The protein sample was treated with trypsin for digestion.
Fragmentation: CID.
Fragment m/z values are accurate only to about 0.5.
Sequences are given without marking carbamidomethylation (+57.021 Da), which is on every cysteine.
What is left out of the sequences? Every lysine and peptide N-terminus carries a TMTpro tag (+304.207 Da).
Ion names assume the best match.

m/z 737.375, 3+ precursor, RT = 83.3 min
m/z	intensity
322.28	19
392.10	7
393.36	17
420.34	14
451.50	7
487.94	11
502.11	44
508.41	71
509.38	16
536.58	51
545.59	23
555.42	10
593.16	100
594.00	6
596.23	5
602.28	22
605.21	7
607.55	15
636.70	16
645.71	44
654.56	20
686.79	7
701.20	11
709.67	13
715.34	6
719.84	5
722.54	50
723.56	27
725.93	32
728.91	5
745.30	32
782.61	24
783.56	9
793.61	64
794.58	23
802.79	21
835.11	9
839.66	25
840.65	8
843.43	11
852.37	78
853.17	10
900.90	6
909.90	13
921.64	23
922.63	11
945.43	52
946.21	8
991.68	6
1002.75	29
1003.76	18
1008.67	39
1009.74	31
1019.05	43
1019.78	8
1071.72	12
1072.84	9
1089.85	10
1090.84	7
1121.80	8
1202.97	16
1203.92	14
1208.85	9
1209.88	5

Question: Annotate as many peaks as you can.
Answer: y2 (322.28); y3 (393.36); y4 (508.41); y5 (607.55); y6 (722.54); y7 (793.61); y8 (921.64); y9 (1008.67); y10 (1121.80); y11 (1208.85); y11^2 (605.21); y12^2 (686.79); y13^2 (715.34); b2 (555.42); b3 (654.56); b4 (782.61); b4^2 (392.10); b5 (839.66); b6 (1002.75); b6^2 (502.11); b7 (1089.85); b7^2 (545.59); b8^2 (602.28); b9^2 (645.71); b10^2 (709.67); b11^2 (745.30); b12^2 (802.79); b13^2 (852.37); b15^2 (945.43); y9-NH3 (991.68); b7-H2O (1071.72); b8-H2O^2 (593.16); b9-H2O^2 (636.70); b14^2 or y16^2 (909.90); y4+i (509.38); y6+i (723.56); b4+i (783.56); y7+i (794.58); b5+i (840.65); y8+i (922.63); b6+i (1003.76); y9+i (1009.74); b7-H2O+i (1072.84); b7+i (1090.84); y11+i (1209.88)

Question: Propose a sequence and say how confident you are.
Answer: SYVQGYSLSQADVDAFR
Chance of being right: 0.99